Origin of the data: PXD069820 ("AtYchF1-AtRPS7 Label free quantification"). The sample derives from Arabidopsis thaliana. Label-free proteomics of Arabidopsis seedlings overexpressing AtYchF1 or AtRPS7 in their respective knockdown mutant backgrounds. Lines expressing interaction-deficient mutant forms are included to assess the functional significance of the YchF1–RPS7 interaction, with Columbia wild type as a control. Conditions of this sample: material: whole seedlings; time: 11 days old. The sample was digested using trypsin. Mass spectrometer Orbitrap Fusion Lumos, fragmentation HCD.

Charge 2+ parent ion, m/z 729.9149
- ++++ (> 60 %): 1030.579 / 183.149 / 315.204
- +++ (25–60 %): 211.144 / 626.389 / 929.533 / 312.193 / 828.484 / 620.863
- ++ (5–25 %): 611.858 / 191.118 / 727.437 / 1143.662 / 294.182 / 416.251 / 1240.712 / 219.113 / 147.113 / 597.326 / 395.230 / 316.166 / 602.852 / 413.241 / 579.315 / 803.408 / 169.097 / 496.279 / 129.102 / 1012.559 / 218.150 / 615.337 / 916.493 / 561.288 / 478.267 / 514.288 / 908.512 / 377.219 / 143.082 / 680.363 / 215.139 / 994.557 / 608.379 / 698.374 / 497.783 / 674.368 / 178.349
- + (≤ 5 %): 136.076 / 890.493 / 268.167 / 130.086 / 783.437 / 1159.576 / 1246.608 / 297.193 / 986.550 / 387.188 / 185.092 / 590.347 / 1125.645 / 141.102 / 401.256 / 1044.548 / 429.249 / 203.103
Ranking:
#1 FAPLTTTTPLTPAK (confidence 99%)
Bonds covered: 11 of 13; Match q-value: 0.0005; Termini: one end was not made by the enzyme
Peak annotations:
- y10, 1030.58
- int(PL-CO), 183.15
- y3, 315.20
- int(PL), 211.14
- y6, 626.39
- y9, 929.53
- int(PLT), 312.19
- y8, 828.48
- y12(2+), 620.86
- y12-H2O(2+), 611.86
- a2, 191.12
- y7, 727.44
- y11, 1143.66
- int(PLT-H2O), 294.18
- y4, 416.25
- y12, 1240.71
- b2, 219.11
- y1, 147.11
- b3, 316.17
- int(PLTT), 413.24
- int(AP), 169.10
- y1-H2O, 129.10
- y2, 218.15
- int(PLTTTT), 615.34
- int(PLTTT), 514.29
- int(LT), 215.14
- y6-H2O, 608.38
- y1-NH3, 130.09
- y3-H2O, 297.19
- int(TT-H2O), 185.09
- y11-H2O, 1125.65
- int(AP-CO), 141.10
- a4, 401.26
- b4, 429.25
- int(TT), 203.10